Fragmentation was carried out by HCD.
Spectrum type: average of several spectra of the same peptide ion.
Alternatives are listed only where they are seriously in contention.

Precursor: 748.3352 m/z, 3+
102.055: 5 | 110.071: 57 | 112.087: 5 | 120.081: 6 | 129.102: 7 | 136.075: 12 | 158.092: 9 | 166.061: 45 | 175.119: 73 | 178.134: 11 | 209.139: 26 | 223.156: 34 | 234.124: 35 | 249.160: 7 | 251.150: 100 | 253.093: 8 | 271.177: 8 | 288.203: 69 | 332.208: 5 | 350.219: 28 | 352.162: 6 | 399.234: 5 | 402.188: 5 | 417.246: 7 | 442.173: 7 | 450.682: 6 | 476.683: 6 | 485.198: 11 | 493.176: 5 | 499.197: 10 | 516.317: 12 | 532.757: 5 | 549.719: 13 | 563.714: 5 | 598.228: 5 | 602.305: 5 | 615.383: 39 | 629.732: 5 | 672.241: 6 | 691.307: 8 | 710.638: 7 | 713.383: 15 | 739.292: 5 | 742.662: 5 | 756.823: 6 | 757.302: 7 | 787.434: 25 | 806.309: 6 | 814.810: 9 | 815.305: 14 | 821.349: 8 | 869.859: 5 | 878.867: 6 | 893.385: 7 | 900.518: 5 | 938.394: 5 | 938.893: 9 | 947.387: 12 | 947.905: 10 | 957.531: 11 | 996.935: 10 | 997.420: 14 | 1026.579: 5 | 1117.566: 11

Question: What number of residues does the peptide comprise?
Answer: The peptide is 19 residues long.

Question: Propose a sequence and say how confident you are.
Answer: {"LHVHDENNEC[Carbamidomethyl]GIGDVVEIR, carrying a potassium ion in place of a proton (+37.956 Da) at an undetermined site": 0.99}

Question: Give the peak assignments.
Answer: 102.055 -> imm E; 110.071 -> imm H; 112.087 -> imm R-NH3; 158.092 -> y_1-NH3; 175.119 -> y_1; 223.156 -> a_2; 251.150 -> b_2; 253.093 -> internal HD; 271.177 -> y_2-NH3; 288.203 -> y_2; 332.208 -> b_3-H2O; 350.219 -> b_3; 352.162 -> internal VHD; 399.234 -> y_3-H2O; 417.246 -> y_3; 442.173 -> b_7 2+; 499.197 -> b_8 2+; 516.317 -> y_4; 563.714 -> b_9 2+; 602.305 -> b_5; 615.383 -> y_5; 672.241 -> b_11 2+; 710.638 -> y_18 3+; 713.383 -> y_6-NH3; 742.662 -> precursor-NH3 3+; 757.302 -> b_13 2+; 787.434 -> y_7; 806.309 -> b_14-NH3 2+; 814.810 -> b_14 2+; 815.305 -> b_14 2+ iso1; 821.349 -> y_14 2+; 869.859 -> y_15-H2O 2+; 878.867 -> y_15 2+; 900.518 -> y_8; 938.394 -> y_16-H2O 2+; 938.893 -> y_16-NH3 2+; 947.387 -> y_16 2+; 947.905 -> y_16 2+ iso1; 957.531 -> y_9; 996.935 -> y_17 2+; 997.420 -> y_17 2+ iso1; 1117.566 -> y_10